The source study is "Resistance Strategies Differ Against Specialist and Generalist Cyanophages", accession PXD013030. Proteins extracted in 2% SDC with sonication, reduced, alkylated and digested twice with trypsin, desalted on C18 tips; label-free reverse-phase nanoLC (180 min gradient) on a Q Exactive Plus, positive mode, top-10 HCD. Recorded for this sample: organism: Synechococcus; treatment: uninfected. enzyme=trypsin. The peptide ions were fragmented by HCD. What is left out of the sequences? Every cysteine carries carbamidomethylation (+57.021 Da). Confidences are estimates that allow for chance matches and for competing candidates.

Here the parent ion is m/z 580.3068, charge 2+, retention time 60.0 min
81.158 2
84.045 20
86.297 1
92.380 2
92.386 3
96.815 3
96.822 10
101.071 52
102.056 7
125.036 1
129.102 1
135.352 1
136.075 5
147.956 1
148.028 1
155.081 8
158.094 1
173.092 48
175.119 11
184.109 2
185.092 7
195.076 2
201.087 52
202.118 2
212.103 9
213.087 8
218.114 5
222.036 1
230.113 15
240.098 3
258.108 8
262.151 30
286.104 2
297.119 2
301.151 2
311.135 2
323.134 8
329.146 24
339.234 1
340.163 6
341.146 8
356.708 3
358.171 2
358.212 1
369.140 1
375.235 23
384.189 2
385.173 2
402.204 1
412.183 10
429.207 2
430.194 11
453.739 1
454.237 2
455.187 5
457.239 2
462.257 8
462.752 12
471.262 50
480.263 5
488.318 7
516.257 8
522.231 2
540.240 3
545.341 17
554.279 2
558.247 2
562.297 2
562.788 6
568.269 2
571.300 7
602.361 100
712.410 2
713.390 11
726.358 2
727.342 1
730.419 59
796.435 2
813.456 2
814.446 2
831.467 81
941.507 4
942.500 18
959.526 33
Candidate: AEQTQGGLISR
Match confidence: 0.99
Cleavages seen: 9 of 10 | Neutral mass: 1158.599 Da
Peak annotations:
  84.045 immonium E-18
  101.071 immonium Q
  102.056 immonium E
  158.094 y1-17
  173.092 a2
  175.119 y1
  201.087 b2
  202.118 int. QT-28
  212.103 int. QT-18
  230.113 int. QT
  240.098 int. EQ-18
  258.108 int. EQ
  262.151 y2
  301.151 a3
  311.135 b3-18
  329.146 b3
  340.163 int. QTQ-18
  356.708 y7-18^2
  358.171 int. QTQ
  358.212 y3-17
  375.235 y3
  412.183 b4-18
  430.194 b4
  471.262 y9-18^2
  480.263 y9^2
  488.318 y4
  540.240 b5-18
  545.341 y5
  558.247 b5
  571.300 precursor-18^2
  602.361 y6
  712.410 y7-18
  713.390 y7-17
  730.419 y7
  813.456 y8-18
  814.446 y8-17
  831.467 y8
  941.507 y9-18
  942.500 y9-17
  959.526 y9